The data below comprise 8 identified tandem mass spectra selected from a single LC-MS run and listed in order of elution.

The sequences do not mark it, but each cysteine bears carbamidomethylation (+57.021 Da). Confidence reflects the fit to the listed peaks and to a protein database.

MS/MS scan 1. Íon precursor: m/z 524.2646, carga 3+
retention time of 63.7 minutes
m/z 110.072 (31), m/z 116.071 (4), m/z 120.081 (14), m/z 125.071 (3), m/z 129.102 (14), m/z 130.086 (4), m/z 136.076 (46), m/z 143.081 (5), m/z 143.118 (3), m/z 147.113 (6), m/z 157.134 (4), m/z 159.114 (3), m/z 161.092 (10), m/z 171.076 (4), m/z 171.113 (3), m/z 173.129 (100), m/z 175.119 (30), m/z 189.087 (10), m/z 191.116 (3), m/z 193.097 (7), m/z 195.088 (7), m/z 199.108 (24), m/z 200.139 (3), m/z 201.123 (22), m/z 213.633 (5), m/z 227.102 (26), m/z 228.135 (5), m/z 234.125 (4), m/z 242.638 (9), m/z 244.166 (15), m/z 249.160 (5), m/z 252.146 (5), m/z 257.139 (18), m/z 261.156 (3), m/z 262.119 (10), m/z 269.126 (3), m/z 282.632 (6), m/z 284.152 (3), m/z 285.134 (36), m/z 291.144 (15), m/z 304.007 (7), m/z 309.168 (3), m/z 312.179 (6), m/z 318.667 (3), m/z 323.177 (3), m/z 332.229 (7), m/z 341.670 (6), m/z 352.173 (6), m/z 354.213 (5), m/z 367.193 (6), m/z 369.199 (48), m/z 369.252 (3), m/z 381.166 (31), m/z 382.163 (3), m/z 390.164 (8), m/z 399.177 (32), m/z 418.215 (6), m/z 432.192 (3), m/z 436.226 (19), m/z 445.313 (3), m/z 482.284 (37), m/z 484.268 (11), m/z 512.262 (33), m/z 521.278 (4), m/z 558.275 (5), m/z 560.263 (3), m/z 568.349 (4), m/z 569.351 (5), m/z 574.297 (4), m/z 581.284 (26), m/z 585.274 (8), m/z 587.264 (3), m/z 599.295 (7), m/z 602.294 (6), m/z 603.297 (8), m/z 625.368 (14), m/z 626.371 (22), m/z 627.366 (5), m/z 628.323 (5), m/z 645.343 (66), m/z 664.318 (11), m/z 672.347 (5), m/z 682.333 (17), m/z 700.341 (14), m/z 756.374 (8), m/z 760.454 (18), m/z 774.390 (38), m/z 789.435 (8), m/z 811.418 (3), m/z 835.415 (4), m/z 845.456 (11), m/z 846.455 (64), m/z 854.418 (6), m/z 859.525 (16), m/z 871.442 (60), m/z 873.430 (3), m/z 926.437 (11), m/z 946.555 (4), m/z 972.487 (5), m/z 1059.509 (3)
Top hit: HFNISTPEYLGHR
Match probability: 99%
Molecular formula: C71H103N21O20
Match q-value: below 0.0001
Stretches of unproven order: H1-F2
Matched peaks: immonium H at 110.072 | immonium F at 120.081 | immonium Y at 136.076 | int(LG-CO) at 143.118 | int(ST-CO) at 161.092 | int(ST-H2O) at 171.076 | int(LG) at 171.113 | int(IS-CO) at 173.129 | y1 at 175.119 | int(ST) at 189.087 | int(GH) at 195.088 | int(TP) at 199.108 | int(NI-CO) at 200.139 | int(IS) at 201.123 | int(PE) at 227.102 | int(NI) at 228.135 | int(FN-CO) at 234.125 | a2 at 257.139 | int(FN) at 262.119 | b2 at 285.134 | b5-H2O++ at 291.144 | y2 at 312.179 | y5++ at 323.177 | b6-H2O++ at 341.670 | y3-NH3 at 352.173 | y3 at 369.199 | b3-H2O at 381.166 | int(PEY) at 390.164 | b3 at 399.177 | y7++ at 436.226 | y4 at 482.284 | a4 at 484.268 | b4 at 512.262 | b5-H2O at 581.284 | b5 at 599.295 | y5-NH3 at 628.323 | y5 at 645.343 | a6 at 672.347 | b6-H2O at 682.333 | b6 at 700.341 | y6-H2O at 756.374 | y6 at 774.390 | y7-NH3 at 854.418 | y7 at 871.442 | b8 at 926.437 | y8 at 972.487

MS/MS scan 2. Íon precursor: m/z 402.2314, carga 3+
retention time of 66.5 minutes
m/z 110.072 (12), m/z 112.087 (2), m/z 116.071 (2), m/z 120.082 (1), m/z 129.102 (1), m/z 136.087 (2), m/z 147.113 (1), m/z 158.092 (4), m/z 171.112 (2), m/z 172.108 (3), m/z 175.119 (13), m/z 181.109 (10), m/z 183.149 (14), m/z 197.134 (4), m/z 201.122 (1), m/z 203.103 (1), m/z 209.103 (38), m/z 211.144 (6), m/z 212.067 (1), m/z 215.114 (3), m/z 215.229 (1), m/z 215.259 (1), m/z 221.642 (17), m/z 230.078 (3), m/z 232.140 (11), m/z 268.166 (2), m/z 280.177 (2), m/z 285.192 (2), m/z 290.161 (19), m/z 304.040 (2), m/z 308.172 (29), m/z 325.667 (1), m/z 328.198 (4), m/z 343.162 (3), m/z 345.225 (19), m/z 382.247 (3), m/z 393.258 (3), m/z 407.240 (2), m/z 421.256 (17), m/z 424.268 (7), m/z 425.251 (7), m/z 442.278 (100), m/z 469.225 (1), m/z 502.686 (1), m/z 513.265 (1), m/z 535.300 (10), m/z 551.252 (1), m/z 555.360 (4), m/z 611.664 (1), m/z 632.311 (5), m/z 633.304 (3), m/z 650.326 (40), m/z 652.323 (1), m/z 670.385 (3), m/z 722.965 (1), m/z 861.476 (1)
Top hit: HAVINDLPLGR
Match probability: 99%
Molecular formula: C53H89N17O15
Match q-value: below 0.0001
Stretches of unproven order: H1-A2
Matched peaks: immonium H at 110.072 | immonium R-NH3 at 112.087 | y1-NH3 at 158.092 | int(AV) at 171.112 | y1 at 175.119 | a2 at 181.109 | int(LP-CO) at 183.149 | b2 at 209.103 | int(LP) at 211.144 | y2-NH3 at 215.114 | y4++ at 221.642 | int(ND) at 230.078 | y2 at 232.140 | int(PLG) at 268.166 | a3 at 280.177 | b3-H2O at 290.161 | b3 at 308.172 | b6++ at 325.667 | y3-NH3 at 328.198 | int(IND) at 343.162 | y3 at 345.225 | a4 at 393.258 | b4 at 421.256 | y4-H2O at 424.268 | y4-NH3 at 425.251 | y4 at 442.278 | b5 at 535.300 | y5 at 555.360 | b6-H2O at 632.311 | b6-NH3 at 633.304 | b6 at 650.326 | y6 at 670.385

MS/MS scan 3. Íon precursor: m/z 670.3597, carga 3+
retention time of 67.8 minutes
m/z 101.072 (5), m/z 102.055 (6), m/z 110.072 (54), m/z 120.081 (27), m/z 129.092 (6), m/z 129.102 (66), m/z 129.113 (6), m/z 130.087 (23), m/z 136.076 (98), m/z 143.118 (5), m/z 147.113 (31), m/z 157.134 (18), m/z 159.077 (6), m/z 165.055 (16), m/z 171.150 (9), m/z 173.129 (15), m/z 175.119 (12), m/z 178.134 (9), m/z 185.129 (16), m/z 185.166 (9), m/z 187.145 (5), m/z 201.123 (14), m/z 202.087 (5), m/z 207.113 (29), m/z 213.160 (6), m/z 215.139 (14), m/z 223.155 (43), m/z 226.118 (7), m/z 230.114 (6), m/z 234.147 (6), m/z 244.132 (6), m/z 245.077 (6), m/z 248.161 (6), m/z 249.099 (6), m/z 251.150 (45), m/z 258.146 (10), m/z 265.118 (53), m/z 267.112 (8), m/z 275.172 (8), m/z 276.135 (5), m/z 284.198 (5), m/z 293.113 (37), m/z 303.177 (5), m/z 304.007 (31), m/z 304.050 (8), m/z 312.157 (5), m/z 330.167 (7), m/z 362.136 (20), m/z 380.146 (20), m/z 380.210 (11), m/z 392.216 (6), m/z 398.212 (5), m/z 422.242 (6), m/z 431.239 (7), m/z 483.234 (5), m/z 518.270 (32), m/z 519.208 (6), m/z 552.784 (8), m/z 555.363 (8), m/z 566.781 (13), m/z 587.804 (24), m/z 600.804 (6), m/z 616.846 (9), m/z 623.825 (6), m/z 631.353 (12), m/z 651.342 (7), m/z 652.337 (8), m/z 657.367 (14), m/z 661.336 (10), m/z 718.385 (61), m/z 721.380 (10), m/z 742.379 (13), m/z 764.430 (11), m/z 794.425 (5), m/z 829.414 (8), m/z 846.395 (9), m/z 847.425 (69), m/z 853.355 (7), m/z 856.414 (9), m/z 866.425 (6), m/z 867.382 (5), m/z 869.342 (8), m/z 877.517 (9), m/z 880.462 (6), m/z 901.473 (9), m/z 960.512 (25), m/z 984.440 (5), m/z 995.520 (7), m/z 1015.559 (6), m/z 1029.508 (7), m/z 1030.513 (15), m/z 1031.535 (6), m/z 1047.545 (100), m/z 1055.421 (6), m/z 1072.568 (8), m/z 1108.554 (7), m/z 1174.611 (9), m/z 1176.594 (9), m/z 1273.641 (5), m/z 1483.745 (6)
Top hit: HLFKPENEHIITQFQK
Match probability: 99%
Molecular formula: C93H141N25O25
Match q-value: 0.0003
Stretches of unproven order: H1-L2, P5-H9, T12-Q13
Matched peaks: immonium Q at 101.072 | immonium E at 102.055 | immonium H at 110.072 | immonium F at 120.081 | y1-H2O at 129.102 | y1-NH3 at 130.087 | y1 at 147.113 | a2 at 223.155 | b2 at 251.150 | y2-NH3 at 258.146 | y2 at 275.172 | b5-H2O++ at 303.177 | b3-H2O at 380.210 | b3 at 398.212 | y3 at 422.242 | b9++ at 566.781 | y5 at 651.342 | b12-H2O++ at 721.380 | y12++ at 742.379 | y6 at 764.430 | b13++ at 794.425 | y7 at 877.517 | y12 at 1483.745
Probably mixed in: YESLESLSQGAR [z=2] - y1 at 175.119 | b2 at 293.113 | b3 at 380.146 | y4 at 431.239 | y5 at 518.270 | y6 at 631.353 | y7 at 718.385 | y8 at 847.425 | y9 at 960.512 | y10 at 1047.545

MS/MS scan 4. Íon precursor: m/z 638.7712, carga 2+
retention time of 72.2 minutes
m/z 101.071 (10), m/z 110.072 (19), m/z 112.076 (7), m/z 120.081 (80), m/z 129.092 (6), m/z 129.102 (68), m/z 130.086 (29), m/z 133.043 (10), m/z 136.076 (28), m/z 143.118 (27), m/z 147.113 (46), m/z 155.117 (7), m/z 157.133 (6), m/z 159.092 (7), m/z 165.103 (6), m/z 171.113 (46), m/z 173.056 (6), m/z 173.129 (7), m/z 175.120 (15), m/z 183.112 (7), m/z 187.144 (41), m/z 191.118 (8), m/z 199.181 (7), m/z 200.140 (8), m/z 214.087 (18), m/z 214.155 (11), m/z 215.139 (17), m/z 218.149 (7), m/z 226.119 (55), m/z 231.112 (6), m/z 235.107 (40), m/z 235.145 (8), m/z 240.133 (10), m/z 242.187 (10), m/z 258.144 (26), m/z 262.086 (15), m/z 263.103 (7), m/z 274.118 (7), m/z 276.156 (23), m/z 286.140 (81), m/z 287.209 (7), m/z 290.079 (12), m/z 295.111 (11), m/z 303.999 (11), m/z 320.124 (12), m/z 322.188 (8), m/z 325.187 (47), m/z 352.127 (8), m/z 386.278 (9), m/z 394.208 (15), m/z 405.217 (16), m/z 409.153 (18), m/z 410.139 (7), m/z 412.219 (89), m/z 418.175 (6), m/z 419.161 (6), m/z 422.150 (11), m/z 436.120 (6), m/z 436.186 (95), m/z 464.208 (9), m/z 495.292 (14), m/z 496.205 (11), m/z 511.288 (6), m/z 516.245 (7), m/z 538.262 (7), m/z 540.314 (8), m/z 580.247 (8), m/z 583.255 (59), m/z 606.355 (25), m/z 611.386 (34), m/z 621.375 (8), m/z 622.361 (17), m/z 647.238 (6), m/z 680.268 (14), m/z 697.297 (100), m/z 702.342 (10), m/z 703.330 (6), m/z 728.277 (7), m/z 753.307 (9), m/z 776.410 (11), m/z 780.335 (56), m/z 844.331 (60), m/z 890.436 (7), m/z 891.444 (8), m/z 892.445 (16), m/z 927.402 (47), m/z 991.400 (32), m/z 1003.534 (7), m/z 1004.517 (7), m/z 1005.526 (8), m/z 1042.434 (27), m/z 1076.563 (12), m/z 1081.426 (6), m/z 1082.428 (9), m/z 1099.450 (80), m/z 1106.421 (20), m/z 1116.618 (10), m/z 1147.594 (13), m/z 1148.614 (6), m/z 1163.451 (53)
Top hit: LGDFM(+15.99)NFCEK
Match probability: 99%
Molecular formula: C55H81N13O18S2
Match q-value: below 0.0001
Stretches of unproven order: none
Matched peaks: immonium F at 120.081 | y1-H2O at 129.102 | y1-NH3 at 130.086 | immonium C(cam) at 133.043 | a2 at 143.118 | y1 at 147.113 | b2 at 171.113 | a3 at 258.144 | y2 at 276.156 | b3 at 286.140 | int(GDF) at 320.124 | int(FM(+15.99)N) at 409.153 | int(DFM(+15.99)) at 410.139 | y3-H2O at 418.175 | y3-NH3 at 419.161 | int(NFC) at 422.150 | y3 at 436.186 | y7-CH4SO++ at 464.208 | y7++ at 496.205 | b5-CH4SO at 516.245 | b5 at 580.247 | y4 at 583.255 | y5-NH3 at 680.268 | y5 at 697.297 | y6-CH4SO at 780.335 | y6 at 844.331 | y7-CH4SO at 927.402 | y7 at 991.400 | y8-CH4SO at 1042.434 | y9-CH4SO at 1099.450 | y8 at 1106.421 | y9 at 1163.451

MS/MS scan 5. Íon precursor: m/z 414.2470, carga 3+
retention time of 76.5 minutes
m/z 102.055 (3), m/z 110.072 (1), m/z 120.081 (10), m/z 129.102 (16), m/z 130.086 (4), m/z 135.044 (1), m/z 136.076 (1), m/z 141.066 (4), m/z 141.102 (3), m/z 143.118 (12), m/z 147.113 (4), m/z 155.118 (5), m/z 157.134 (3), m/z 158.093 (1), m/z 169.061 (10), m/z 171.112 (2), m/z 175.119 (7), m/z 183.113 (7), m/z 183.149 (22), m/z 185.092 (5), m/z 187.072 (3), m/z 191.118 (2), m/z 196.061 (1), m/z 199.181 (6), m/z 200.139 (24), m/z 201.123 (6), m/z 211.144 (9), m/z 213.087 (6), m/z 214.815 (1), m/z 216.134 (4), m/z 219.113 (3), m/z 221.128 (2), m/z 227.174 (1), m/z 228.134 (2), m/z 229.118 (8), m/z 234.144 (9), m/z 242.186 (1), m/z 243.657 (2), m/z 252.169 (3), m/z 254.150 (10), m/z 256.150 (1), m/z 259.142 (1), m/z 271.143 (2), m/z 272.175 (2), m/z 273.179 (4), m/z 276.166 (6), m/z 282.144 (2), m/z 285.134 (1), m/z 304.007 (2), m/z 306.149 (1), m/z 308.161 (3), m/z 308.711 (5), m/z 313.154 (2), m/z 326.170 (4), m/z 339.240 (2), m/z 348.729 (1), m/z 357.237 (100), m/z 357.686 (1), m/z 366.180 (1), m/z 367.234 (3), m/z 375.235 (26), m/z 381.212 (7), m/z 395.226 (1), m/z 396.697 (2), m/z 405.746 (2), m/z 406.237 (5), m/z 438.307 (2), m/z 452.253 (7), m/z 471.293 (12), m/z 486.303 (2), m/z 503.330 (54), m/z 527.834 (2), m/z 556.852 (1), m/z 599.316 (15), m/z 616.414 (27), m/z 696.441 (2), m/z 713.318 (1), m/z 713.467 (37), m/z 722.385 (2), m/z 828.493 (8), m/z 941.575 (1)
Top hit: EGIIDPLKVTR
Match probability: 99%
Molecular formula: C55H97N15O17
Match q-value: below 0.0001
Stretches of unproven order: E1-G2
Matched peaks: a1 at 102.055 | int(GI-CO) at 143.118 | y1-NH3 at 158.093 | b2-H2O at 169.061 | int(GI) at 171.112 | y1 at 175.119 | int(VT-H2O) at 183.113 | int(PL-CO) at 183.149 | int(DP-CO) at 185.092 | b2 at 187.072 | int(II-CO) at 199.181 | int(VT) at 201.123 | int(PL) at 211.144 | int(DP) at 213.087 | int(II) at 227.174 | int(ID) at 229.118 | int(LK) at 242.186 | y4-NH3++ at 243.657 | y4++ at 252.169 | y2-NH3 at 259.142 | y2 at 276.166 | b3-H2O at 282.144 | y5++ at 308.711 | int(IDP) at 326.170 | int(PLK) at 339.240 | y6++ at 357.237 | y3 at 375.235 | b4-H2O at 395.226 | y7-H2O++ at 405.746 | y7-NH3++ at 406.237 | int(PLKV) at 438.307 | y8++ at 471.293 | y4-NH3 at 486.303 | y4 at 503.330 | y9++ at 527.834 | y5 at 616.414 | y6-NH3 at 696.441 | y6 at 713.467 | y7 at 828.493 | y8 at 941.575

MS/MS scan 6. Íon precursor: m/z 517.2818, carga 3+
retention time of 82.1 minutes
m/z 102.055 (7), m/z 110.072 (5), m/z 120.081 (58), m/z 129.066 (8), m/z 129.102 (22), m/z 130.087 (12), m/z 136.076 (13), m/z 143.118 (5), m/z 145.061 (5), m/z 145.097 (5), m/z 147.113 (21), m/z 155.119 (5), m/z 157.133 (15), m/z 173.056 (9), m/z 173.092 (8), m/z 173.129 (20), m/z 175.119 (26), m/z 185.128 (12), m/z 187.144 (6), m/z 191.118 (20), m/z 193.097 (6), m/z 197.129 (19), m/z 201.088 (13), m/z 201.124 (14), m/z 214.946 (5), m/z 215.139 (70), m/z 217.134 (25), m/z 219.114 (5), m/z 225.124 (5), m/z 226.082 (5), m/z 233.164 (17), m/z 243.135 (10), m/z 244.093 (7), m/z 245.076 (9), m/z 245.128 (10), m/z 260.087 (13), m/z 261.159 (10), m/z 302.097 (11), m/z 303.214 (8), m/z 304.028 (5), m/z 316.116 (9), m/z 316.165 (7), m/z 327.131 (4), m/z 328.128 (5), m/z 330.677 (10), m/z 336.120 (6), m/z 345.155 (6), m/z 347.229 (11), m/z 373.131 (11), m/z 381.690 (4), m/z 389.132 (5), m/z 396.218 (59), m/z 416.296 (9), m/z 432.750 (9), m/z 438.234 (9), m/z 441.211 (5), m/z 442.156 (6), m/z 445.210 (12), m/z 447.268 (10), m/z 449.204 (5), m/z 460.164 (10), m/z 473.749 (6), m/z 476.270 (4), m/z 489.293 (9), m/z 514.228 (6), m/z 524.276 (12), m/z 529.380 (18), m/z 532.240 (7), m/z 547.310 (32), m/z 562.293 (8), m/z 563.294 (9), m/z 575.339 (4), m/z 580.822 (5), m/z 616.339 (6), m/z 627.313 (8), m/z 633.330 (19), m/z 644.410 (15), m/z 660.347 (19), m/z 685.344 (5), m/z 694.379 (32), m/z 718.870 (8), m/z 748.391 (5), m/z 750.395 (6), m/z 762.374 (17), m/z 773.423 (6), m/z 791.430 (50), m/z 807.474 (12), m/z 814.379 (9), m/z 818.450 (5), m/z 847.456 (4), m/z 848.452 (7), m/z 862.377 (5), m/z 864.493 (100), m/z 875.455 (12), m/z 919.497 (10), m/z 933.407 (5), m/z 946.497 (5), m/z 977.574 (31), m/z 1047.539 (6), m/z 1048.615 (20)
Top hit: LSGDEAIGYDIIKR
Match probability: 99%
Molecular formula: C68H112N18O23
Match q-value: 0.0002
Stretches of unproven order: G3-E5
Matched peaks: immonium E at 102.055 | immonium Y at 136.076 | a2 at 173.129 | y1 at 175.119 | b2 at 201.124 | int(SGD) at 260.087 | int(GDE) at 302.097 | y2 at 303.214 | int(DEA) at 316.116 | int(GYD) at 336.120 | int(SGDE) at 389.132 | y3 at 416.296 | y7++ at 432.750 | int(IGYD) at 449.204 | y8++ at 489.293 | y4 at 529.380 | y10-NH3++ at 580.822 | y5 at 644.410 | y13++ at 718.870 | y6 at 807.474 | y7-NH3 at 847.456 | y7 at 864.493 | y8 at 977.574 | y9 at 1048.615
Probably mixed in: ENFITALEADKSGR [z=3] - b2 at 244.093 | y4 at 447.268 | y5 at 562.293 | y6 at 633.330 | y7 at 762.374 | y8 at 875.455 | y9 at 946.497 | y10 at 1047.539

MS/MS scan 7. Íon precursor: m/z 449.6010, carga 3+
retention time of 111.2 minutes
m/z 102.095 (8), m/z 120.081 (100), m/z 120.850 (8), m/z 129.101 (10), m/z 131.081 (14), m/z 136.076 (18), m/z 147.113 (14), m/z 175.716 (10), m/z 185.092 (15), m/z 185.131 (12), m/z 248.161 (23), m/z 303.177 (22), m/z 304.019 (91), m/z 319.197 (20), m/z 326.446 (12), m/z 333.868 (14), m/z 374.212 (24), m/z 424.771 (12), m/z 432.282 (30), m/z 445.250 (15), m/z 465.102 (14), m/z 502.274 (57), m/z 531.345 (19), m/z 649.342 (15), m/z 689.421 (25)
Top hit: TTLSAAISAVLATK
Match probability: 90%
Molecular formula: C59H107N15O20
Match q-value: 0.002
Stretches of unproven order: T1-I7, S8-A9
Matched peaks: y1-H2O at 129.101 | y1 at 147.113 | b2-H2O at 185.092 | y2 at 248.161 | y3 at 319.197 | y4 at 432.282 | y5 at 531.345 | y7 at 689.421

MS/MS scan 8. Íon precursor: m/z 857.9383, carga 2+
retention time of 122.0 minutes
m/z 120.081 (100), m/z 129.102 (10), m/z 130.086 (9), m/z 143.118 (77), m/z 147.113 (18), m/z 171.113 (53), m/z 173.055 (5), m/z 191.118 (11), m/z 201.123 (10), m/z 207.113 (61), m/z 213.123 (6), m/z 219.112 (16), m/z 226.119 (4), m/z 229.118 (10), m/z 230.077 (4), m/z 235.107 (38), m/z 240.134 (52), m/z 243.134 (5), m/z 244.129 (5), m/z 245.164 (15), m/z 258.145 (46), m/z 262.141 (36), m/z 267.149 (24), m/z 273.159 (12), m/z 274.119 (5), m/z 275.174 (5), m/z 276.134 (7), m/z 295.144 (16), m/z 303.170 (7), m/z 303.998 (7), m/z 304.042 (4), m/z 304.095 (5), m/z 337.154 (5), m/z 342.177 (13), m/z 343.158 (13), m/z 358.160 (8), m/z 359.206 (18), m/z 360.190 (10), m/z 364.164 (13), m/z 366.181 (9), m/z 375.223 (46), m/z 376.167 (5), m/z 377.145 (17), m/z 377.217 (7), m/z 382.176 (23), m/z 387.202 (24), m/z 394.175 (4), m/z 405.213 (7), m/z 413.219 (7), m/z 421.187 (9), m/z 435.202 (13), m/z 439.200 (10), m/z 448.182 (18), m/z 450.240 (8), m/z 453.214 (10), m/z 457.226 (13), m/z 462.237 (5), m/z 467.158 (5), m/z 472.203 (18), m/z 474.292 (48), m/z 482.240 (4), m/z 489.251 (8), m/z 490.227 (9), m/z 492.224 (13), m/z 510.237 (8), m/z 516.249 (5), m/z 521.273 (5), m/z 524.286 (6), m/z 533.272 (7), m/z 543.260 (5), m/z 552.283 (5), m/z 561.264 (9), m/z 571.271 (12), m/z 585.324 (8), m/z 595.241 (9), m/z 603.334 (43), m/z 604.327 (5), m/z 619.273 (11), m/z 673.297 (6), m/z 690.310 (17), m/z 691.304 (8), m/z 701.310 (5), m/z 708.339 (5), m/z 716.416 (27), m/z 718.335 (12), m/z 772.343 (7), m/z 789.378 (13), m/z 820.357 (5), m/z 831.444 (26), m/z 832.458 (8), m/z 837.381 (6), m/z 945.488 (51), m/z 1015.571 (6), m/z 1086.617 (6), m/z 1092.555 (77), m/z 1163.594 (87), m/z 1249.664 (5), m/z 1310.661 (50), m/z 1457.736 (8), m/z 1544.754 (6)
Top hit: GISFFAFNDIEVLDK
Match probability: 99%
Molecular formula: C81H119N17O24
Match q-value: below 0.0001
Stretches of unproven order: G1-I2
Matched peaks: immonium F at 120.081 | y1-H2O at 129.102 | y1-NH3 at 130.086 | a2 at 143.118 | y1 at 147.113 | b2 at 171.113 | int(FA-CO) at 191.118 | int(IS) at 201.123 | int(SF-CO) at 207.113 | int(FA) at 219.112 | int(DI) at 229.118 | int(ND) at 230.077 | int(SF) at 235.107 | b3-H2O at 240.134 | int(IE) at 243.134 | y2-H2O at 244.129 | b3 at 258.145 | y2 at 262.141 | int(FF-CO) at 267.149 | int(FF) at 295.144 | int(NDI) at 343.158 | int(DIE) at 358.160 | int(SFF-H2O) at 364.164 | int(FFA) at 366.181 | y3 at 375.223 | int(FND) at 377.145 | a4 at 377.217 | int(SFF) at 382.176 | b4-H2O at 387.202 | b4 at 405.213 | int(AFND) at 448.182 | int(SFFA) at 453.214 | int(DIEV) at 457.226 | int(NDIE) at 472.203 | y4 at 474.292 | int(FNDI) at 490.227 | a5 at 524.286 | b5 at 552.283 | y5-H2O at 585.324 | y5 at 603.334 | y6 at 716.416 | y7 at 831.444 | y8 at 945.488 | y9 at 1092.555 | y10 at 1163.594 | y11 at 1310.661 | y12 at 1457.736 | y13 at 1544.754

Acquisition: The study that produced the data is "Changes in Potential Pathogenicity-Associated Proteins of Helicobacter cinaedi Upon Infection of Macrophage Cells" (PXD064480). The sample comes from Helicobacter cinaedi CCUG 18818 = ATCC BAA-847. Recorded for this sample: strain: ATCC BAA-847. The proteins had been digested by trypsin. The instrument was Q Exactive HF.